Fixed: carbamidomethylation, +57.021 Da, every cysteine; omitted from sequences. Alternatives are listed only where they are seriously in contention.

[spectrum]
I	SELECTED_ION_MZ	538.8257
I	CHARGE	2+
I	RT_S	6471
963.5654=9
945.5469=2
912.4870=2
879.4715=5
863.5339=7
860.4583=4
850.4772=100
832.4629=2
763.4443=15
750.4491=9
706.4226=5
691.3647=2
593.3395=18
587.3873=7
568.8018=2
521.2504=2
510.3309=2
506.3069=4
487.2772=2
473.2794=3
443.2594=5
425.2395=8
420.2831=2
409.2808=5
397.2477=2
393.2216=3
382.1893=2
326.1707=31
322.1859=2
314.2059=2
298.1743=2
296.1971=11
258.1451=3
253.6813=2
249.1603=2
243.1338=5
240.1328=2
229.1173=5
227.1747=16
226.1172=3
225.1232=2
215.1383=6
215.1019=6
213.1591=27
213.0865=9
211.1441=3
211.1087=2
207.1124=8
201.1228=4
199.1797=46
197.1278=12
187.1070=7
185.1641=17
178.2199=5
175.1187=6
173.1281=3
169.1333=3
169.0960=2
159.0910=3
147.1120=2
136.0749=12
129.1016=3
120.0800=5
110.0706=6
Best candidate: LLSIKEAFR
Conf.: high, 99%
Chemical formula: C50H85N13O13 | Theoretical neutral mass: 1075.6390 Da | Precursor error: -2.0 ppm | Bonds covered: 6 of 8 | From protein: Condensin complex subunit 3 (NCAPG, Q9BPX3) | Precursor neutral mass: 1075.637 Da | Order not fixed by the main ion series: I4-E6
Peak assignments:
mz,ion
120.0800,imm F
173.1281,int(LS-CO)
175.1187,y1
199.1797,a2
201.1228,int(LS)
227.1747,b2
240.1328,int(KE-H2O)
258.1451,int(KE)
296.1971,b3-H2O
314.2059,b3
322.1859,y2
393.2216,y3
409.2808,b4-H2O
443.2594,b8-NH3²⁺
473.2794,y8-H2O²⁺
763.4443,y6
832.4629,y7-H2O
850.4772,y7
945.5469,y8-H2O
963.5654,y8
Apparently also in the isolation window: DVLYLSVIR, 2+, precursor 539.32. Ions: b2 215.1019, y5 587.3873, b6 691.3647, y6 750.4491, y7 863.5339

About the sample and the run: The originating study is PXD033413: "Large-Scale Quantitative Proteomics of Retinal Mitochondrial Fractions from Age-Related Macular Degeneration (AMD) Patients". Sample source (organism): Homo sapiens. Recorded for this sample: material: retinal pigment epithelium, organelle-enriched fraction; clinical group: early AMD (Minnesota Grading System stage 2). Digest: trypsin. Instrument = Orbitrap Fusion Lumos.